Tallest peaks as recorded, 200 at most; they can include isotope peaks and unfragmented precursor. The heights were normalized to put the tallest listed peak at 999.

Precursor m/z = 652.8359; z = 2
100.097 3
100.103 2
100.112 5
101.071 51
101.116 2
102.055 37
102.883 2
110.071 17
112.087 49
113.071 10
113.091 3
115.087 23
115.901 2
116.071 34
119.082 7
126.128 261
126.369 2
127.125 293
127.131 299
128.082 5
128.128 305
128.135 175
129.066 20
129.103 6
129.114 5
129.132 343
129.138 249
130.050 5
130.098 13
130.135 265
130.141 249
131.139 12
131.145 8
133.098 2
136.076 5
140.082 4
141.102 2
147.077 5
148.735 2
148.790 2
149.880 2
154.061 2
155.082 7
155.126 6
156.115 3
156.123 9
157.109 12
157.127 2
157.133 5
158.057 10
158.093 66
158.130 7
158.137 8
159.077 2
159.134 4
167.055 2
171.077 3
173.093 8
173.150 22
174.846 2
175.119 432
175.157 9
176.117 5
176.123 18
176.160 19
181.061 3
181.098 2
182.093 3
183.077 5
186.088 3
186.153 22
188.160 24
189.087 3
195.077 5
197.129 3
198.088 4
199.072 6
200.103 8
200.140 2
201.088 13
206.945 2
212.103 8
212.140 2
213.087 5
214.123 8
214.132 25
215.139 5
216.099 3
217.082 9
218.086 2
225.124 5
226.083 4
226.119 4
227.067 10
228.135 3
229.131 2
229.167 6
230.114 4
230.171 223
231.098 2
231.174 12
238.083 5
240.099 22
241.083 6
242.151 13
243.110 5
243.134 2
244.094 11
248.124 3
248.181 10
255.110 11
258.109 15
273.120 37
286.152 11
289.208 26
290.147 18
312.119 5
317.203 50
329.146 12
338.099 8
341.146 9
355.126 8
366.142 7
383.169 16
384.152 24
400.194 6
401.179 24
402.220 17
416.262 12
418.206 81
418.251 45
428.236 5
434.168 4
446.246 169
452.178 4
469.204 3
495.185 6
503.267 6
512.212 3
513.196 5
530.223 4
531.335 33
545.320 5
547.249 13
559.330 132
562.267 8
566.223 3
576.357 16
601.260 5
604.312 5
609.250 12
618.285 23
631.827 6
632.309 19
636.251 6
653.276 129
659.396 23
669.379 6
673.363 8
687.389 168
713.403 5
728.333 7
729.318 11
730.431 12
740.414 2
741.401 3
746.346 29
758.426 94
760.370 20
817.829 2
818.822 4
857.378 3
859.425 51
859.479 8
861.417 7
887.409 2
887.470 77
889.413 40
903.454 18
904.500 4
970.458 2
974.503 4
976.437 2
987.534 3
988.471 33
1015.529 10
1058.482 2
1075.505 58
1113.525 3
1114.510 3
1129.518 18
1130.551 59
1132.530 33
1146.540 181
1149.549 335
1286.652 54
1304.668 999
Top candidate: [TMT6plex]-SEIQAEQDR
Estimated confidence: confident, 99%
Theoretical neutral mass: 1303.6571 Da | Precursor error: +0.1 ppm | Bonds covered: 8 of 8 | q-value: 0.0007 | Source protein: MICOS complex subunit MIC60 (IMMT, Q16891) | Location: 458-466 | Protein's organism: Homo sapiens | Observed mass: 1303.657 Da
Explained peaks:
m/z 175.119: y1+
m/z 290.147: y2+
m/z 418.206: y3+
m/z 547.249: y4+
m/z 618.285: y5+
m/z 746.346: y6+
m/z 859.425: y7+
m/z 988.471: y8+
m/z 317.203: b1+
m/z 446.246: b2+
m/z 559.330: b3+
m/z 687.389: b4+
m/z 758.426: b5+
m/z 887.470: b6+
m/z 1015.529: b7+
m/z 1130.551: b8+
m/z 157.109: y1-H2O+
m/z 158.093: y1-NH3+
m/z 273.120: y2-NH3+
m/z 400.194: y3-H2O+
m/z 401.179: y3-NH3+
m/z 530.223: y4-NH3+
m/z 601.260: y5-NH3+
m/z 728.333: y6-H2O+
m/z 729.318: y6-NH3+
m/z 970.458: y8-H2O+
m/z 428.236: b2-H2O+
m/z 669.379: b4-H2O+
m/z 740.414: b5-H2O+
m/z 741.401: b5-NH3+
m/z 1113.525: b8-NH3+
m/z 289.208: a1+
m/z 418.251: a2+
m/z 531.335: a3+
m/z 659.396: a4+
m/z 730.431: a5+
m/z 859.479: a6+
m/z 987.534: a7+
m/z 1304.668: precursor+
m/z 329.146: internal QAE
m/z 101.071: immonium Q
m/z 102.055: immonium E
m/z 112.087: immonium R-NH3
m/z 129.114: immonium R
m/z 230.171: cleaved tag
m/z 126.128: reporter ion
m/z 127.125: reporter ion
m/z 127.131: reporter ion
m/z 128.128: reporter ion
m/z 128.135: reporter ion
m/z 129.132: reporter ion
m/z 129.138: reporter ion
m/z 130.135: reporter ion
m/z 130.141: reporter ion
m/z 131.139: reporter ion
m/z 131.145: reporter ion
m/z 113.091: immonium R-NH3 isotope
m/z 176.123: y1+ isotope
m/z 231.174: cleaved tag isotope

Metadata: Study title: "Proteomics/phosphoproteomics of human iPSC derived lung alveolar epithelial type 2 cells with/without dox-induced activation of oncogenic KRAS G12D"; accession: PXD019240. Sampled organism(s): Homo sapiens. Sample conditions: strain: iPSC line with NKX2-1 GFP and SFTPC tdTomato reporters; material: iPSC-derived alveolar epithelial type 2 cells; genotype: doxycycline-inducible KRAS G12D in AAVS1; extract: whole proteome; tmt mix: doxycycline vs vehicle. Enzymatic digestion was performed using trypsin. Mass spectrometer used: Q Exactive HF-X. Note that fragments of known charge are reported as if singly charged.